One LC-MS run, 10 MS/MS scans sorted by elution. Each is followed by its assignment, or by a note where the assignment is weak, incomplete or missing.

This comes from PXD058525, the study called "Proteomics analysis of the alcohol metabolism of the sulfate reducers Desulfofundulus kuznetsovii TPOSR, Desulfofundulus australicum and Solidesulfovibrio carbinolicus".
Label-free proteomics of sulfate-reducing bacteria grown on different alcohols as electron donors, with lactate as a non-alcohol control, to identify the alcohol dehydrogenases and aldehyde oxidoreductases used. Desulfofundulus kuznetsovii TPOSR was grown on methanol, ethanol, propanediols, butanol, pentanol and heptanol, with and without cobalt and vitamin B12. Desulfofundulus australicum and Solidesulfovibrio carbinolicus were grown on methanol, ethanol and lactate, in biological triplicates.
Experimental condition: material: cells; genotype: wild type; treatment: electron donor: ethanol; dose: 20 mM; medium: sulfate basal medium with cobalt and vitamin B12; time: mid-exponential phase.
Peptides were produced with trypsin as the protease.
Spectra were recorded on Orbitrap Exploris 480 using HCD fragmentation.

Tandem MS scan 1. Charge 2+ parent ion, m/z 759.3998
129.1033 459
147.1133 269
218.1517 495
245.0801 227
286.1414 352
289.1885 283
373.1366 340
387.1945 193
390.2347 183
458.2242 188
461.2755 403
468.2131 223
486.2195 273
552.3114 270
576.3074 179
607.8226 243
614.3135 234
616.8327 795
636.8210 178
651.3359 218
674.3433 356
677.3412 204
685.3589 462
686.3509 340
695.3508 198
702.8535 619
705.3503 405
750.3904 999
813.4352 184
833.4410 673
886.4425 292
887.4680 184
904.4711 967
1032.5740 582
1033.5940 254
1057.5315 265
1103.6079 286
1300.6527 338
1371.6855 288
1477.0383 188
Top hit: LGDEAKAKEDATAAK
How sure: confident
Not ruled out: n/a
Formula: C63H108N18O25
Calculated monoisotopic mass: 1516.7733 Da
Source protein: Uncharacterized protein (C3Y92_09470, A0A4P6HQD8)
Precursor neutral mass: 1516.785 Da
What each peak is: y1-H2O (129.1033) | y1 (147.1133) | y2 (218.1517) | DE internal (245.0801) | b3 (286.1414) | y3 (289.1885) | GDEA internal (373.1366) | y4 (390.2347) | a5 (458.2242) | y5 (461.2755) | b5-H2O (468.2131) | b5 (486.2195) | y11++ (552.3114) | y6 (576.3074) | y12-H2O++ (607.8226) | b6 (614.3135) | y12++ (616.8327) | y13++ (674.3433) | b14-H2O++ (677.3412) | b7 (685.3589) | b14++ (686.3509) | y14++ (702.8535) | y7 (705.3503) | parent-H2O++ (750.3904) | b8 (813.4352) | y8 (833.4410) | y9-NH3 (887.4680) | y9 (904.4711) | y10 (1032.5740) | b10 (1057.5315) | y11 (1103.6079) | b13 (1300.6527) | b14 (1371.6855)

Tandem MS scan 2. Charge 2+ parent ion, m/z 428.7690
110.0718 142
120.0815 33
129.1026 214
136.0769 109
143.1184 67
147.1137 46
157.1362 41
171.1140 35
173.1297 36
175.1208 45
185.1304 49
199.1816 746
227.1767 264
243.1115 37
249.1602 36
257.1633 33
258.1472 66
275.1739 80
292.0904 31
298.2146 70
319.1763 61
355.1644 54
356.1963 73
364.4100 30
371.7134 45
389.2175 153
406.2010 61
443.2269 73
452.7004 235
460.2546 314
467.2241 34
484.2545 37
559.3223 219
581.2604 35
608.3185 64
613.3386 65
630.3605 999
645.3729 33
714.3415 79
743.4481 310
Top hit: ILAVANQK
How sure: confident
Not ruled out: n/a
Formula: C38H69N11O11
Calculated monoisotopic mass: 855.5178 Da
Source protein: ParA family protein (C3Y92_05195, A0A4P6HZ63)
Precursor neutral mass: 855.523 Da
What each peak is: y1-H2O (129.1026) | AV-CO internal (143.1184) | y1 (147.1137) | LA-CO internal (157.1362) | AV internal (171.1140) | LA internal (185.1304) | a2 (199.1816) | b2 (227.1767) | NQ internal (243.1115) | y2-H2O (257.1633) | y2-NH3 (258.1472) | y2 (275.1739) | b3 (298.2146) | AVAN internal (356.1963) | y3 (389.2175) | y4-NH3 (443.2269) | y4 (460.2546) | y5 (559.3223) | y6-NH3 (613.3386) | y6 (630.3605) | y7 (743.4481)

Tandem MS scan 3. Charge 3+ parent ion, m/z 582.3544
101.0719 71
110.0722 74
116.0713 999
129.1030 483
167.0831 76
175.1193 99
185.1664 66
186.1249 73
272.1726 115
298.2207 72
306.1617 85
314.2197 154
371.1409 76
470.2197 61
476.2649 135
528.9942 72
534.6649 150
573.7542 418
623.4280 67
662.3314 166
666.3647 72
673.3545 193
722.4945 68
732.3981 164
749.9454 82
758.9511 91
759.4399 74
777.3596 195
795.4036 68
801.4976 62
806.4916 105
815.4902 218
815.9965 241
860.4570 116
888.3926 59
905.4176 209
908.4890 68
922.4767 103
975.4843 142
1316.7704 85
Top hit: KGKPIVVLEHEKGTLP
How sure: probable
Not ruled out: n/a
Formula: C80H137N21O22
Calculated monoisotopic mass: 1744.0247 Da
Source protein: Membrane fusion protein biotin-lipoyl like domain-containing protein (C3Y92_05345, A0A4P6HI28)
Precursor neutral mass: 1744.041 Da
What each peak is: imm(H) (110.0722) | y1 (116.0713) | b2 (186.1249) | b3 (314.2197) | b6 (623.4280) | b7 (722.4945) | b14-H2O++ (749.9454) | b14++ (758.9511) | b15-H2O++ (806.4916) | b15++ (815.4902) | b15++ 13C (815.9965) | y12-H2O (1316.7704)
Apparently also in the isolation window: QMQDGEGFPR (2+), giving y1 (175.1193) | y2 (272.1726) | y4 (476.2649) | y6 (662.3314) | y7 (777.3596) | y8 (905.4176)

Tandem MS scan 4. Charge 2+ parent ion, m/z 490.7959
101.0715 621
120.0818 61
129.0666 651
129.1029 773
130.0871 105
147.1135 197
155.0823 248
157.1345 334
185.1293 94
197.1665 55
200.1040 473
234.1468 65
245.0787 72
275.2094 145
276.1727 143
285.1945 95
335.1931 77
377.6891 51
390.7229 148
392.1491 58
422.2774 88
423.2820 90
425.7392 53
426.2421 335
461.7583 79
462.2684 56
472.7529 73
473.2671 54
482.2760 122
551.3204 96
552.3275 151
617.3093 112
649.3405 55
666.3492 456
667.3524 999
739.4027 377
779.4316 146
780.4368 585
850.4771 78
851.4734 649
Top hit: KLSGLFTSK
How sure: probable
Not ruled out: n/a
Formula: C45H77N11O13
Calculated monoisotopic mass: 979.5702 Da
Source protein: DNA-directed RNA polymerase subunit beta (rpoB, A0A4P6HLU9)
Precursor neutral mass: 979.577 Da
What each peak is: imm(F) (120.0818) | y1-H2O (129.1029) | y1-NH3 (130.0871) | y1 (147.1135) | y2 (234.1468) | y3 (335.1931) | parent-NH3++ (482.2760) | y7 (739.4027)

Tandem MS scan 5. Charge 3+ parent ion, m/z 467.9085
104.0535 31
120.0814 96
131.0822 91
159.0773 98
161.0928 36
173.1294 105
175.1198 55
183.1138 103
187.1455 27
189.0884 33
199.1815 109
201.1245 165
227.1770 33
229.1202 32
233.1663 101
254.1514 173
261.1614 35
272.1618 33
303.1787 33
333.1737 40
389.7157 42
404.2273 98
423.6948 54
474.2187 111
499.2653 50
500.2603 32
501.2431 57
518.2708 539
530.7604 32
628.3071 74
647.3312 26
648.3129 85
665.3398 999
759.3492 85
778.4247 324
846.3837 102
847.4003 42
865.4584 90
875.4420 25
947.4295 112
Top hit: EVLITSMESHQK
How sure: confident
Not ruled out: n/a
Formula: C59H100N16O21S
Calculated monoisotopic mass: 1400.6970 Da
Source protein: Glycine--tRNA ligase beta subunit (glyS, A0A4P6HJZ1)
Precursor neutral mass: 1400.704 Da
What each peak is: imm(M) (104.0535) | a2 (201.1245) | b2 (229.1202) | y7++ (423.6948) | y8++ (474.2187) | y4 (499.2653) | y9++ (530.7604) | y5 (628.3071) | y6 (759.3492) | y7 (846.3837) | y8 (947.4295)
Apparently also in the isolation window: ASLFNTQR (2+), giving b2 (159.0773) | y1 (175.1198) | b3 (272.1618) | y2 (303.1787) | y3 (404.2273) | y4 (518.2708) | y5 (665.3398) | y6 (778.4247) | y7 (865.4584)

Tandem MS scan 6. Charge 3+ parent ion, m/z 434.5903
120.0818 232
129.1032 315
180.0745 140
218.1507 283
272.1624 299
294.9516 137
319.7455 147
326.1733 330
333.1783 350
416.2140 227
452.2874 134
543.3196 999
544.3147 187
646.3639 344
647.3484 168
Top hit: IKDAFAIPIDAK
How sure: probable
Not ruled out: n/a
Formula: C61H100N14O17
Calculated monoisotopic mass: 1300.7391 Da
Source protein: HTH cro/C1-type domain-containing protein (C3Y92_13965, A0A4P6HM34)
Precursor neutral mass: 1300.749 Da
What each peak is: imm(F) (120.0818) | y1-H2O (129.1032) | y2 (218.1507) | y5++ (272.1624) | PID internal (326.1733) | y3 (333.1783) | y5 (543.3196) | b6 (646.3639)

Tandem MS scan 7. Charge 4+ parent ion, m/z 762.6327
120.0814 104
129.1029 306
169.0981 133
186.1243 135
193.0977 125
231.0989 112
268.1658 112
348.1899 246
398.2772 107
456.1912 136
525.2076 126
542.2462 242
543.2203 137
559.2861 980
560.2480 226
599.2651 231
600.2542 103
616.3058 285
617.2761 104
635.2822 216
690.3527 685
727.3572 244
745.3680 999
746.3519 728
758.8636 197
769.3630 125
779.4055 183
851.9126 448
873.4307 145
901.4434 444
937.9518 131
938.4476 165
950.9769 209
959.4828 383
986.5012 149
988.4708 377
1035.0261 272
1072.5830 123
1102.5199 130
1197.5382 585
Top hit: GKVLGSDSTGGITEIQAHVPMAEMQEYAK
How sure: probable
Not ruled out: n/a
Formula: C130H211N35O45S2
Calculated monoisotopic mass: 3046.4740 Da
Source protein: Elongation factor G (C3Y92_19550, A0A4P6HPS9)
Precursor neutral mass: 3046.502 Da
What each peak is: y1-H2O (129.1029) | b2-NH3 (169.0981) | b2 (186.1243) | b3-NH3 (268.1658) | b4 (398.2772) | y10++ (599.2651) | b8-NH3 (727.3572) | y6 (769.3630) | y15++ (873.4307) | y16++ (937.9518) | y16++ 13C (938.4476) | b11 (959.4828) | y17++ (988.4708) | b12 (1072.5830) | y10 (1197.5382)

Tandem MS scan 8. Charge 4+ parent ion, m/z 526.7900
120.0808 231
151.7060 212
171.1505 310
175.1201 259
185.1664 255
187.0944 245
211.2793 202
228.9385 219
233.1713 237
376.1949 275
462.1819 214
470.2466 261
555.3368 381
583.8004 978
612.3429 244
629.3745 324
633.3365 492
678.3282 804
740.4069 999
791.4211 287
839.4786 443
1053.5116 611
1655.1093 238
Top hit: LRDIGGQVVIDFIEMKDR
How sure: probable
Not ruled out: n/a
Formula: C92H154N26O28S
Calculated monoisotopic mass: 2103.1147 Da
Source protein: Ribonuclease G (C3Y92_07700, A0A4P6I5T2)
Precursor neutral mass: 2103.131 Da
What each peak is: imm(F) (120.0808) | y1 (175.1201) | y9++ (583.8004) | y10++ (633.3365) | y5 (678.3282) | b7 (740.4069) | y6 (791.4211) | b8 (839.4786) | y8 (1053.5116)

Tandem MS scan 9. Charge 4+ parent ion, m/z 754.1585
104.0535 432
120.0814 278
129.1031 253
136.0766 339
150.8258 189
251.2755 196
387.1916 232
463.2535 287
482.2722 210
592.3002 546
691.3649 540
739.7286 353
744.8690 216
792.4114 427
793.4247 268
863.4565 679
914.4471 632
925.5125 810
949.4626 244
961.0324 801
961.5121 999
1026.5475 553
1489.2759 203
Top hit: VDATLPLKDGDRQVILDAMVATVESGTAK
How sure: probable
Not ruled out: n/a
Formula: C129H221N35O45S
Calculated monoisotopic mass: 3012.5802 Da
Source protein: Penicillin-binding protein 2 (mrdA, A0A4P6HP39)
Precursor neutral mass: 3012.605 Da
What each peak is: imm(M) (104.0535) | y1-H2O (129.1031) | b4 (387.1916) | y5 (463.2535) | b5-H2O (482.2722) | y6 (592.3002) | y7 (691.3649) | y8 (792.4114) | y9 (863.4565) | b17++ (925.5125) | b18++ (961.0324) | b19++ (1026.5475)

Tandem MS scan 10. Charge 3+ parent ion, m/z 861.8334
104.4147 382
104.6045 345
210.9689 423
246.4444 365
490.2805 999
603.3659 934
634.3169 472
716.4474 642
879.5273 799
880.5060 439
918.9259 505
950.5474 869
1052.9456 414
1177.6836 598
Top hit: EKVGVPQATNVVALGAVAYLLPFAR
How sure: possible
Not ruled out: n/a
Precursor neutral mass: 2582.478 Da
What each peak is: y4 (490.2805) | y5 (603.3659) | y6 (716.4474) | y7 (879.5273) | y8 (950.5474) | y11 (1177.6836)